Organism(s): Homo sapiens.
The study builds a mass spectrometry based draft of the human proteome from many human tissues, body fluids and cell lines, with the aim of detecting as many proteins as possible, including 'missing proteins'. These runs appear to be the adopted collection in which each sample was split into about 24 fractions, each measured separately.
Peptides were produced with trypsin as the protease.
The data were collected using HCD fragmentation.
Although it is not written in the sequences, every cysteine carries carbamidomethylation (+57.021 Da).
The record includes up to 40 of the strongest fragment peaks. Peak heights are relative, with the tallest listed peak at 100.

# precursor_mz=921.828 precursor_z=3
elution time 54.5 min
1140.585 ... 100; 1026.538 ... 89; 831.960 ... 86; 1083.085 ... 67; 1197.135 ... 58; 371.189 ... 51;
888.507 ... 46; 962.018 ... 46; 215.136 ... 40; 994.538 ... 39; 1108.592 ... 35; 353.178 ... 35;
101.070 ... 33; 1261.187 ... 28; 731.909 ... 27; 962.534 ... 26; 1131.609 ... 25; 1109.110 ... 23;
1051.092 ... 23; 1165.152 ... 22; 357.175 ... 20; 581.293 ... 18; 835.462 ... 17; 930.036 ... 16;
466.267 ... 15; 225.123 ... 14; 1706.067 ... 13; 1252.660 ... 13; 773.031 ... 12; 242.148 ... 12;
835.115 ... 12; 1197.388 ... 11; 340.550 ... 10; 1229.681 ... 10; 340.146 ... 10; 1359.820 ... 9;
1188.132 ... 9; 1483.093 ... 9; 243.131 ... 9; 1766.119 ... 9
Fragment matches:
101.070: Imm-Q
215.136: a2
225.123: b2-H2O
242.148: internal-IQ
243.131: b2
353.178: b3-H2O
357.175: internal-QLD
371.189: b3
466.267: b4-H2O
581.293: b5-H2O
731.909: y13 2+
831.960: y15 2+
888.507: y16 2+
962.018: y17 2+
994.538: y18-CH4SO 2+
1026.538: y18 2+
1083.085: y19 2+
1108.592: y20-CH4SO 2+
1131.609: y10-NH3
1140.585: y20 2+
1188.132: y21-H2O 2+
1197.135: y21 2+
1229.681: y11-H2O
1252.660: y22-NH3 2+
Top hit: EIQLDLEM(ox)ITVNTVINFRGSSVIR
Reliability: 0.90
Could also be: none in contention
Modifications: oxidation on M8
Molecular formula: C120H203N33O39S
Calculated mass: 2762.4637 Da
Share of listed intensity explained: 78%
Cleavages seen: 9 of 23
Protein: Fibulin-5 (FBLN5, Q9UBX5)
Residues: 415-438
Organism: Homo sapiens
Measured neutral mass: 2762.462 Da
Order not fixed by the main ion series: E1-I2, T10-V11, N12-R24